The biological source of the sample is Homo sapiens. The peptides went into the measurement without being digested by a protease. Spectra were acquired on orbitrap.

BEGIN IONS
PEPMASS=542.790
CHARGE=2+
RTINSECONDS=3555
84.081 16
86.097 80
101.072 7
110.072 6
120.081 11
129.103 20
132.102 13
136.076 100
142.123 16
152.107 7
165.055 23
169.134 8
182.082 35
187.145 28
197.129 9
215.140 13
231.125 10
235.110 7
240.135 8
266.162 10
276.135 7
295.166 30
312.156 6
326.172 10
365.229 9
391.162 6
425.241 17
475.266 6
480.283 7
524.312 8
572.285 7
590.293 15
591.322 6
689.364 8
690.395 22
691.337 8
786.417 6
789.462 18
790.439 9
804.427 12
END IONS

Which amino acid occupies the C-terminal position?
Tyrosine [Y].

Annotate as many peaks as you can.
y1 +Y = 182.082; y4 +KAV = 480.283; b2 +LT = 215.140; b7 = 804.427; y5-NH3 = 591.322; b2-H2O = 197.129; b3-H2O = 312.156; b7-H2O = 786.417; a2 = 187.145; int. FQ = 276.135; int. DFQ = 391.162; int. FQKA = 475.266; imm K-NH3 = 84.081; imm L/I = 86.097; imm Q = 101.072; imm F = 120.081; imm Y = 136.076

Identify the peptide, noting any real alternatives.
  LTDFQKAVY (very strong)

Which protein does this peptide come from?
DNA excision repair protein ERCC-6-like 2 (ERCC6L2, Q5T890), residues 392 to 400.

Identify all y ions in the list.
y1 and y4.

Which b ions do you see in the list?
b2 and b7.

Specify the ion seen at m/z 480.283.
The ion observed at m/z 480.283 is y4. It represents the last 4 residues (KAVY), charge 1+.